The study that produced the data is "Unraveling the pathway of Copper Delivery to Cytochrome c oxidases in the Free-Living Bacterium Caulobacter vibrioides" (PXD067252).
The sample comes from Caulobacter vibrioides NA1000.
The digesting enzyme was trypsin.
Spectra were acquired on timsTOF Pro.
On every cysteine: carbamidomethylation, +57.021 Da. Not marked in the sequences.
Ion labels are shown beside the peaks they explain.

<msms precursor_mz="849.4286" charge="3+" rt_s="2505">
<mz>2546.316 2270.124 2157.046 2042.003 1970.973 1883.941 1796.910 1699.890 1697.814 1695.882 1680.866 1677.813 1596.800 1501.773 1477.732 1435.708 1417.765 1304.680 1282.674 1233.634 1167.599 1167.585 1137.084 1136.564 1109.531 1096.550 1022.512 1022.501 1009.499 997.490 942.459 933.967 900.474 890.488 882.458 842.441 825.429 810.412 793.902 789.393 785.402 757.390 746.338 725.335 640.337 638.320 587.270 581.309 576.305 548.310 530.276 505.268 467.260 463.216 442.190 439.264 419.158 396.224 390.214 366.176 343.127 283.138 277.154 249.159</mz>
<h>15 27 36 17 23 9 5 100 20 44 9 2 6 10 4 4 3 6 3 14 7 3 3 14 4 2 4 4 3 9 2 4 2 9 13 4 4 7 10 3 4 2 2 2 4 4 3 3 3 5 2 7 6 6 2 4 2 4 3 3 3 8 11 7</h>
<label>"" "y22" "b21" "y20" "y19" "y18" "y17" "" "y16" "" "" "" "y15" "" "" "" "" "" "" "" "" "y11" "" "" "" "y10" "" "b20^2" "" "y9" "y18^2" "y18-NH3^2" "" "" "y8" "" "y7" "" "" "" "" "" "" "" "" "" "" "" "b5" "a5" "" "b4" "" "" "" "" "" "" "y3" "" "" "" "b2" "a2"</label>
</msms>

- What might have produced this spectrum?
  YLIDASSVTGQMIAVDGGQHLGWK, very high, 99%

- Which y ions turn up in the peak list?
  y3, y7, y8, y9, y10, y11, y15, y16, y17, y18, y19, y20 and y22.

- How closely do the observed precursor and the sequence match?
  Theoretical m/z 849.4284; mass error +0.2 ppm.

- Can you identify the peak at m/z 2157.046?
  The ion at m/z 2157.046 is b21, corresponding to the first 21 residues (YLIDASSVTGQMIAVDGGQHL), charge 1+.

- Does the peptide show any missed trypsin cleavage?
  The peptide contains none.